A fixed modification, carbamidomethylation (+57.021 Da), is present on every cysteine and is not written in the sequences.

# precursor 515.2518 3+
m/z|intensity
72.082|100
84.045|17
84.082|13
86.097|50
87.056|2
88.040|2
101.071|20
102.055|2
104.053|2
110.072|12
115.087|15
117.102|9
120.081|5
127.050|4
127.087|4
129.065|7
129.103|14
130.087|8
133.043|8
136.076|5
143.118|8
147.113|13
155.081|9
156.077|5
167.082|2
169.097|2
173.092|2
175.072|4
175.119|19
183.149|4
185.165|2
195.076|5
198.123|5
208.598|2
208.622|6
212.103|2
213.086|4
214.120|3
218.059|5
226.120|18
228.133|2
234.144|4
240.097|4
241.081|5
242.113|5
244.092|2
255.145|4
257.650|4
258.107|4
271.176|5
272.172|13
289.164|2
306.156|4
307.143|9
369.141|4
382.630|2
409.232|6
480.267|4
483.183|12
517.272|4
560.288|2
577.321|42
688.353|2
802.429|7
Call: QEQDPGSPQPAHPR, 99%
Precursor mass error: +10.4 ppm
Intensity explained: 33%
Bonds covered: 7 of 13
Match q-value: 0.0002
Order not shown by the fragments: Q1-E2, Q3-S7, P8-Q9
Marked peaks: y1 (175.119) | y2 (272.172) | y3 (409.232) | y4 (480.267) | y5 (577.321) | y5++ (289.164) | y7 (802.429) | b2 (258.107) | y2-NH3 (255.145) | y6-NH3 (688.353) | b2-H2O (240.097) | b2-NH3 (241.081) | b3-NH3 (369.141) | b4-H2O (483.183) | a1 (101.071) | int(PGS) (242.113) | int(PAH) (306.156) | immonium E-H2O (84.045) | immonium D (88.040) | immonium E (102.055) | immonium H (110.072)

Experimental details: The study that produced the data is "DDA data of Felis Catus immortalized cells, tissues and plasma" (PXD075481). The biological material was derived from Felis catus. Sample details: material: brain tissue; health: healthy. The enzyme used for digestion was trypsin. Tandem mass spectra were obtained on Q Exactive HF by means of HCD fragmentation.